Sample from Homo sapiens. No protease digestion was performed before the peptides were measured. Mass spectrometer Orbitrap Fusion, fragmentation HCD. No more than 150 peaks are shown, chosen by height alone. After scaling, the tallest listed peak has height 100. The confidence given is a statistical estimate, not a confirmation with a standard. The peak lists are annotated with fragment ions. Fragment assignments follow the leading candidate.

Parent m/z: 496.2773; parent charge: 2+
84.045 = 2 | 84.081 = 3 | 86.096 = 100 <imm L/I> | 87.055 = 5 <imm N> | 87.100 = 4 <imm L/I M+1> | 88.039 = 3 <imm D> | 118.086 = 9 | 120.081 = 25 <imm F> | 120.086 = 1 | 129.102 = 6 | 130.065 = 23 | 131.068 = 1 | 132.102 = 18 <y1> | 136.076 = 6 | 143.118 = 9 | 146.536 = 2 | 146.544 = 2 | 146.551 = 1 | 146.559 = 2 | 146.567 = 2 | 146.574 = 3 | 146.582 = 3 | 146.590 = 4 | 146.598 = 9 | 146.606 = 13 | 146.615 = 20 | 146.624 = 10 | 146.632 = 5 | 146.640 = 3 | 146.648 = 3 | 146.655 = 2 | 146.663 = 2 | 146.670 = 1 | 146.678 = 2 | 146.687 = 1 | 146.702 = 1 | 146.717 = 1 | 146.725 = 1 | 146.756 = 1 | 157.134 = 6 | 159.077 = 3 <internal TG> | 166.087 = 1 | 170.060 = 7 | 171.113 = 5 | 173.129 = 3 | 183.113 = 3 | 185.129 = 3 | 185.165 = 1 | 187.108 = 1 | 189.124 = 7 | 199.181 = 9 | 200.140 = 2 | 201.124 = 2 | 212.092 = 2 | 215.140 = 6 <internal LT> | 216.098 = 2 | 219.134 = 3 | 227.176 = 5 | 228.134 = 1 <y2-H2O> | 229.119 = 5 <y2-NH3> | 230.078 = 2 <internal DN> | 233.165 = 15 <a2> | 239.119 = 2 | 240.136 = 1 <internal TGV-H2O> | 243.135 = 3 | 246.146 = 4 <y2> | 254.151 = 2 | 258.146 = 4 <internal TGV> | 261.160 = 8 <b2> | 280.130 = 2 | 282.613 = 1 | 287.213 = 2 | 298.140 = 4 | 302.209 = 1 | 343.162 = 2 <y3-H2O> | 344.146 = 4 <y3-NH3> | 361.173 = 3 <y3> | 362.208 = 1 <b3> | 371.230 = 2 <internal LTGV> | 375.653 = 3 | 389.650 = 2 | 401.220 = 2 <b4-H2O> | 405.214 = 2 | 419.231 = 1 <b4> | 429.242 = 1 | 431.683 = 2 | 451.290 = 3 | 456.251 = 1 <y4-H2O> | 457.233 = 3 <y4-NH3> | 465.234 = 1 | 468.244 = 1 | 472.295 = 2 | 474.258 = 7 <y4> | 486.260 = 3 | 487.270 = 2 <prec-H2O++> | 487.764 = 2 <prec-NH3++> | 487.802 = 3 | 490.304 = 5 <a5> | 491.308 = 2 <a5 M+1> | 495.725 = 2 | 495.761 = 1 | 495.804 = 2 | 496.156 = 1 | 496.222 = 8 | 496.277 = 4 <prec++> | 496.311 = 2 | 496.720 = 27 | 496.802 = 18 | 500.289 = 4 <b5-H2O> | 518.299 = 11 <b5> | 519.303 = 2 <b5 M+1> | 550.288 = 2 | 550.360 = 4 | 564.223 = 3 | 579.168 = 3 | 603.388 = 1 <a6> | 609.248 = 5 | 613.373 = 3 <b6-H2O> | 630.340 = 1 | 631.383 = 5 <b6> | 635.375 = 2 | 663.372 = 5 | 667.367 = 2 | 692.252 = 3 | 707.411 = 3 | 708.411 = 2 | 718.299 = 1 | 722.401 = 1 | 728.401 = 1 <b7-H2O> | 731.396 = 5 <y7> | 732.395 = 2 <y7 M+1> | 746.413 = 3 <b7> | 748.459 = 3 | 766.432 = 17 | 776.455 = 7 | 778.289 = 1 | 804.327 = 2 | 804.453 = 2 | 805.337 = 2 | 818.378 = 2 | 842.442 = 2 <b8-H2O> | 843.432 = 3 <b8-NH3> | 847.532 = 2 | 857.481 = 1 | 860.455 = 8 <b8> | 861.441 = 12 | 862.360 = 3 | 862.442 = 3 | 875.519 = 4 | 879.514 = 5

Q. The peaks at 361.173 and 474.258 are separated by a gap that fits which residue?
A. The step is 113.085; leucine or isoleucine (L/I) has residue mass 113.084 and matches it.

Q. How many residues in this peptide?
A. Residues: 9.

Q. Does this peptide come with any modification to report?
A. No, none to report.

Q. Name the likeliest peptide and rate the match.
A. FLTGVLDNL
Estimated probability: 99%

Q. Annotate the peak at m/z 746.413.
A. The identity of the m/z 746.413 peak is b7: the first 7 residues (FLTGVLD), charge 1+.

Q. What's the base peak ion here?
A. m/z 86.096 = imm L/I; the immonium ion of leucine or isoleucine.

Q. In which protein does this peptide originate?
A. Caspase-4 (CASP4, P49662), residues 21 to 29.

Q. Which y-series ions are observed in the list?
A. y1, y2, y3, y4 and y7.